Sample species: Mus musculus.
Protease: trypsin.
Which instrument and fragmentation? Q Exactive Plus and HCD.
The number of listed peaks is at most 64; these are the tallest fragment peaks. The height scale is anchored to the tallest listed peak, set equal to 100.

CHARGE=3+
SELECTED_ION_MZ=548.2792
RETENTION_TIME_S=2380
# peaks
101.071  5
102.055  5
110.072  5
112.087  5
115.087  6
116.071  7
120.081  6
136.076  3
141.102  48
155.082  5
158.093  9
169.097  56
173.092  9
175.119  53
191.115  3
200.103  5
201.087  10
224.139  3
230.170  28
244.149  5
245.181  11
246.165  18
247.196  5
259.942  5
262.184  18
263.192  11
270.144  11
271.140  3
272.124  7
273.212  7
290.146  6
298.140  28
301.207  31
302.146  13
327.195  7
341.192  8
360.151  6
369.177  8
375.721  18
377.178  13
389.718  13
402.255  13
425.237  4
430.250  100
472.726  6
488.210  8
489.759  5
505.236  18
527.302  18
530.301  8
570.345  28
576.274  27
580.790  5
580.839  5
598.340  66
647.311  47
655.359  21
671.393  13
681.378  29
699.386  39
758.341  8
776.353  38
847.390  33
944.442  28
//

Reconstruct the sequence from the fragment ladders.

The precursor, m/z 548.2792 with charge state 3+, has neutral mass 1641.816 Da.

y series, read from the C-terminus, beginning at water plus a proton (19.018):
y1 175.119: +156.101 = R
y2 290.146: +115.027 = D
y3 377.178: +87.032 = S
y4 505.236: +128.058 = Q
y5 576.274: +71.038 = A
y6 647.311: +71.037 = A
y7 776.353: +129.042 = E
y8 847.390: +71.037 = A
y9 944.442: +97.052 = P
Delta mass, final y ion to intact peptide (MH+): 698.38 = a gap that this step does not resolve

The b-ion series, read from the N-terminus, with a start of 1.007 (one proton):
b1 301.207: +300.200 = A with the terminal +229.16
b2 430.250: +129.043 = E
b3 527.302: +97.052 = P
b4 598.340: +71.038 = A
b5 699.386: +101.046 = T

This spectrum was matched to (+229.16)-AEPATPAEAAQSDR, which has a computed mass of 1641.816 Da.

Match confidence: secure, 99%
Peak assignments: 175.119 y1, 290.146 y2, 377.178 y3, 505.236 y4, 576.274 y5, 647.311 y6, 776.353 y7, 847.390 y8, 944.442 y9, 472.726 y9^2, 301.207 b1, 430.250 b2, 527.302 b3, 598.340 b4, 699.386 b5, 158.093 y1-NH3, 360.151 y3-NH3, 488.210 y4-NH3, 758.341 y7-H2O, 681.378 b5-H2O, 273.212 a1, 402.255 a2, 570.345 a4, 671.393 a5, 141.102 int. PA-CO, 155.082 int. AT-H2O, 169.097 int. PA, 173.092 int. AT, 200.103 int. AQ, 201.087 int. AE, 270.144 int. PAT, 271.140 int. AAQ, 272.124 int. AEA, 298.140 int. EPA, 369.177 int. PAEA, 101.071 immonium Q, 102.055 immonium E, 112.087 immonium R-NH3, 230.170 cleaved tag